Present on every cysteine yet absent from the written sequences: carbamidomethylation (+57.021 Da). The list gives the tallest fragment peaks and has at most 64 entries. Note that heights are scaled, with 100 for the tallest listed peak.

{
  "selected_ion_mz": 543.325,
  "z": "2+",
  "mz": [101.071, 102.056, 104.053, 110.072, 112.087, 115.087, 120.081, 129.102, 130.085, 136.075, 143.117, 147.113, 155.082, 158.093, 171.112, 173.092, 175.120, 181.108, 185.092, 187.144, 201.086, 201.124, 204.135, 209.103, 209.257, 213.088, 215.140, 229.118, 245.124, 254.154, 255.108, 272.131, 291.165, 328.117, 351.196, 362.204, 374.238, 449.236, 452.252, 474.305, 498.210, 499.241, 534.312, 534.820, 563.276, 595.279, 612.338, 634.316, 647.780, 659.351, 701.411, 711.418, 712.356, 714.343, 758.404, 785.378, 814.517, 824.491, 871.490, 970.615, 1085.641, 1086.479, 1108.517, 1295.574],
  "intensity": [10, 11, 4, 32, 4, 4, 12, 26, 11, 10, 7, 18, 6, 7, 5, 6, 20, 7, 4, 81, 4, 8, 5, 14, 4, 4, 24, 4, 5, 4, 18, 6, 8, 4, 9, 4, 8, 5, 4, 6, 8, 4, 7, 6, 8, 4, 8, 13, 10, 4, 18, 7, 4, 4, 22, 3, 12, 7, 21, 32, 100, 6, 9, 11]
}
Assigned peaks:
175.120 y(1) +R
474.305 y(4) +VLS
814.517 y(7) +INI
970.615 y(8) +R
272.131 b(2) +DR
612.338 b(5) +INI
711.418 b(6) +V
824.491 b(7) +L
158.093 y(1)-NH3
245.124 y(2)-NH3
255.108 b(2)-NH3
534.312 p-H2O^2
534.820 p-NH3^2
1085.641 p
112.087 immonium R-NH3
Proposed peptides:
- DRINIVLSR - 99%
Modified residues: none
Formula: C46H84N16O14
Monoisotopic mass: 1084.6353 Da
Bond coverage: 6 of 8
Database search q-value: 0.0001
Taxon: Rattus norvegicus
Observed mass: 1084.635 Da
Order taken from the database: I3-I5

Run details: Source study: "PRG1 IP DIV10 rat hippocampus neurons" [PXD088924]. The sample analysed here came from Rattus norvegicus. Experimental condition: material: primary hippocampal neurons, immunoprecipitate; time: 10 days in vitro. Enzyme used for proteolysis: trypsin. Source instrument: Q Exactive HF-X. Charge deconvolution was applied to those fragments whose charge was readable.